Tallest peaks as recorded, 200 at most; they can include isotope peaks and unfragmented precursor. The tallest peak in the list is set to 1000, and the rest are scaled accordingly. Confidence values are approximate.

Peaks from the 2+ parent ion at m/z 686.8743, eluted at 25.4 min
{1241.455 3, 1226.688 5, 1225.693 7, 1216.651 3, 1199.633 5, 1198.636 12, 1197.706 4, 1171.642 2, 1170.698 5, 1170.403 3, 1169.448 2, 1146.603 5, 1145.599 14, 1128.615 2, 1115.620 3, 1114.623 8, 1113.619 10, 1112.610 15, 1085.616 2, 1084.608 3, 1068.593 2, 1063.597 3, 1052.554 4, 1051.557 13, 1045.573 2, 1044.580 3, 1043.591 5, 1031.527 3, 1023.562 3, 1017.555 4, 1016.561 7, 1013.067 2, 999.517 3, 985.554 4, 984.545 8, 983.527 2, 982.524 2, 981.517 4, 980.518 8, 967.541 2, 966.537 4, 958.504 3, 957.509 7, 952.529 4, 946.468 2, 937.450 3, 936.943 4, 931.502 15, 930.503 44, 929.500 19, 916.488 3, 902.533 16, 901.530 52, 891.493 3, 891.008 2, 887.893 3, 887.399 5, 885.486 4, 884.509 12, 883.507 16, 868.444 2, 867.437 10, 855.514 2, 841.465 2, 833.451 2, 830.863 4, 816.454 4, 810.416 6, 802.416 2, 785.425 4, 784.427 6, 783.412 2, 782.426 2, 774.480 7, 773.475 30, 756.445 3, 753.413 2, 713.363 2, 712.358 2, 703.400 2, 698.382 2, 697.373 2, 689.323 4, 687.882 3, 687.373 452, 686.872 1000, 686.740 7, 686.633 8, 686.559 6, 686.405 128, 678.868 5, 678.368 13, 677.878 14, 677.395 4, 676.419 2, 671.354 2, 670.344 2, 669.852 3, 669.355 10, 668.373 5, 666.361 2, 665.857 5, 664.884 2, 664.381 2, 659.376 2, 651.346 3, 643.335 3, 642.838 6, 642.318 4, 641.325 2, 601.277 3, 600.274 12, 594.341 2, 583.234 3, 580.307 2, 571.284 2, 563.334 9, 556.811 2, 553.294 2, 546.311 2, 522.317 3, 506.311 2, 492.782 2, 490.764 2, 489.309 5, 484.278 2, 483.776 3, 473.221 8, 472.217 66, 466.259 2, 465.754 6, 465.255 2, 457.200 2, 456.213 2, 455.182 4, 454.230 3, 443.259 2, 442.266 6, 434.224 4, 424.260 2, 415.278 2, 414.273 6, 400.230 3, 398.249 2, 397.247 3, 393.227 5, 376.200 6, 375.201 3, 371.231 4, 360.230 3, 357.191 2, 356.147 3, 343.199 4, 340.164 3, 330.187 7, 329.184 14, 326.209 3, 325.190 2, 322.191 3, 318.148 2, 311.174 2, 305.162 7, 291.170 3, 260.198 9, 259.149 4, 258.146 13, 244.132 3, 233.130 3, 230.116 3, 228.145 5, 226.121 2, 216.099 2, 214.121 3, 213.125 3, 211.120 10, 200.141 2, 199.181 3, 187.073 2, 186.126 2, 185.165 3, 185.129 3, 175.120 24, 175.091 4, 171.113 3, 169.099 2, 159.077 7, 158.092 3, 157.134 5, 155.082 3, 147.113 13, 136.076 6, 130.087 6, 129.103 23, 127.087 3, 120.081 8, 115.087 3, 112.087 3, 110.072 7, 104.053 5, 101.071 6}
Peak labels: 175.12 is y1 +R | 322.19 is y2 +F | 393.23 is y3 +A | 506.31 is y4 +L | 563.33 is y5 +G | 676.42 is y6 +L | 773.48 is y7 +P | 901.53 is y8 +Q | 1016.56 is y9 +D | 1145.60 is y10 +E | 651.35 is y11(2+) +R | 228.15 is b2 +AR | 357.19 is b3 +E | 472.22 is b4 +D | 600.27 is b5 +Q | 810.42 is b7 +PL | 867.44 is b8 +G | 434.22 is b8(2+) | 980.52 is b9 +L | 490.76 is b9(2+) | 1051.56 is b10 +A | 1198.64 is b11 +F | 158.09 is y1-NH3 | 305.16 is y2-NH3 | 376.20 is y3-NH3 | 546.31 is y5-NH3 | 756.45 is y7-NH3 | 999.52 is y9-NH3 | 642.84 is y11-NH3(2+) | 211.12 is b2-NH3 | 340.16 is b3-NH3 | 455.18 is b4-NH3 | 952.53 is a9 | 1023.56 is a10 | 677.88 is prec-H2O(2+) | 678.37 is prec-NH3(2+) | 686.87 is prec(2+) | 157.13 is internal LA-CO | 171.11 is internal LG | 185.13 is internal LA | 226.12 is internal QP | 454.23 is internal DQPL | 101.07 is Q immonium | 112.09 is R-NH3 immonium | 120.08 is F immonium | 473.22 is b4+i | 601.28 is b5+i | 643.34 is y11-NH3(2+)+i | 678.87 is prec-NH3(2+)+i | 687.37 is prec(2+)+i | 774.48 is y7+i | 868.44 is b8+i | 902.53 is y8+i | 981.52 is b9+i | 982.52 is b9+2i | 983.53 is b9+3i | 1052.55 is b10+i | 1146.60 is y10+i | 1199.63 is b11+i
Peptide matches: {"AREDQPLGLAFR": 0.99}
Elemental formula: C60H97N19O18
Monoisotopic mass: 1371.7259 Da
Mass error: +5.9 ppm
Matched intensity: 72%
Cleavages seen: 11 of 11
Source protein: Peptidase, M16 family (DVU_1430, Q72C54)
Position in protein: 595-606
Neutral mass: 1371.734 Da
Order taken from the database: none
Looks chimeric with: TGVALPEETIAAAK (2+, m/z 685.89): 147.11 is y1 | 159.08 is b2 | 258.15 is b3 | 329.18 is b4 | 442.27 is b5 | 703.40 is y7 | 929.50 is y9 | 1113.62 is y11

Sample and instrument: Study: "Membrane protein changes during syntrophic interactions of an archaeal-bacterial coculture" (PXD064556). The study's record names Nitratidesulfovibrio vulgaris str. Hildenborough and Methanococcus maripaludis S2. Cleaved with trypsin. The peptide ions were fragmented by HCD; the mass spectrometer was Orbitrap Exploris 480.